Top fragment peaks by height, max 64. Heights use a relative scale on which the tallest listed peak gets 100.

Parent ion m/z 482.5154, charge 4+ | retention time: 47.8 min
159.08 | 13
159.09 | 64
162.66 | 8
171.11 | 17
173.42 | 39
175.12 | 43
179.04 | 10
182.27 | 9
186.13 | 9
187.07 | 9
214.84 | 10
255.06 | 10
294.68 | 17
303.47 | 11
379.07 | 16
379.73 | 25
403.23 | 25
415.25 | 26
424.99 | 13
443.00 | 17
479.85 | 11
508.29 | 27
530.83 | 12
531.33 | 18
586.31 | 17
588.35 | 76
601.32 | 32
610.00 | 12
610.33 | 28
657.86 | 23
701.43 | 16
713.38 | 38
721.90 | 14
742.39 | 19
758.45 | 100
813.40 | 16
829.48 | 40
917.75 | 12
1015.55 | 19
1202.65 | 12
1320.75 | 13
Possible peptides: {"VADAKQLGEWAGLGKIDR": 0.99}
Theoretical neutral mass: 1926.0323 Da; Matched intensity: 72%; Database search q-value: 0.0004; Protein: Small ribosomal subunit protein eS12 (RPS12, P48589); Protein's organism: Saccharomyces cerevisiae; Stretches of unproven order: D3-K5, G8-E9, I16-D17
Peaks accounted for: 758.45 -> y7 | 588.35 -> y5 | 159.09 -> imm W | 175.12 -> y1 | 829.48 -> y8 | 713.38 -> y13-NH3++ | 601.32 -> y11++ | 508.29 -> y9++ | 415.25 -> y8++ | 403.23 -> y3 | 379.73 -> y7++ | 657.86 -> y12++ | 1015.55 -> y9 | 531.33 -> y4 | 171.11 -> b2 | 586.31 -> y16+++ | 294.68 -> y5++ | 701.43 -> y6 | 721.90 -> y13++ | 159.08 -> internal AD-CO | 610.00 -> y17+++ | 186.13 -> internal GK | 187.07 -> internal AD

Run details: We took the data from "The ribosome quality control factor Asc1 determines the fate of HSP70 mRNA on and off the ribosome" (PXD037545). Source species: Saccharomyces cerevisiae. Asc1-3xFLAG yeast in YPD at 25°C, heat shocked 1 h at 42°C; glass-bead lysis; anti-FLAG M2 bead IP; in-gel trypsin digest; C18 nanoLC with 2-35% acetonitrile gradient; Orbitrap Fusion MS/MS. Experimental condition: strain: BY4741; material: cell lysate; genotype: Asc1-3xFLAG tagged; treatment: heat shock 42°C; time: 1 h; medium: YPD; extract: anti-FLAG immunoprecipitation. The protease used was trypsin. Run on Orbitrap Fusion.